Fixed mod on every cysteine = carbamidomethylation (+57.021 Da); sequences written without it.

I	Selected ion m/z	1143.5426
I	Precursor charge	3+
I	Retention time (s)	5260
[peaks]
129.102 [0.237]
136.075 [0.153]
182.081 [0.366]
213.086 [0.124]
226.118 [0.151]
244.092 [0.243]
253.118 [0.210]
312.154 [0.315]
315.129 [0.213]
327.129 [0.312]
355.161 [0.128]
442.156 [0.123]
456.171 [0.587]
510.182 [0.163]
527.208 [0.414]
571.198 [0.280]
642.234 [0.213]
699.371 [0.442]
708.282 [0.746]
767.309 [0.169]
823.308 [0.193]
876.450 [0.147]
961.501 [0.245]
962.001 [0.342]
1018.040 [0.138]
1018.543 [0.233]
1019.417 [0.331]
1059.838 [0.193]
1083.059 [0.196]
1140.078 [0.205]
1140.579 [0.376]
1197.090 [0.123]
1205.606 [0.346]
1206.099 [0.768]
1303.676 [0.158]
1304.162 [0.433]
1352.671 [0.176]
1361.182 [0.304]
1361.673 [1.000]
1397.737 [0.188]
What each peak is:
ion	m/z
imm. Y	136.075
y1	182.081
int. GAP	226.118
y2	253.118
int. PVD	312.154
int. QEG	315.129
int. PDN	327.129
int. PQE	355.161
int. DPDN	442.156
int. PDNE	456.171
int. PDNEA	527.208
b13²⁺	699.371
y6	708.282
y7	823.308
b16²⁺	876.450
b18²⁺	961.501
b18²⁺+i	962.001
b19²⁺	1018.040
b19²⁺+i	1018.543
b21²⁺	1140.078
b21²⁺+i	1140.579
b22-NH3²⁺	1197.090
b22²⁺	1205.606
b22²⁺+i	1206.099
b25²⁺	1361.182
b13	1397.737
Sequences that fit:
1. VKKDQLGKNEEGAPQEGILEDMPVDPDNEAY	good
Modifications: none
Formula: C146H230N38O55S
Monoisotopic mass: 3427.6089 Da
Precursor error: -0.9 ppm
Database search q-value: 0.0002
Organism: Homo sapiens

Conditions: Sample organism: Homo sapiens. Conditions of this sample: material: prefrontal cortex, sarkosyl-insoluble filament extract; clinical group: FTLD-TDP type C; extract: sarkosyl-insoluble, chymotrypsin digest; fraction: 1. Enzyme: chymotrypsin. These are HCD spectra acquired on Q Exactive Plus.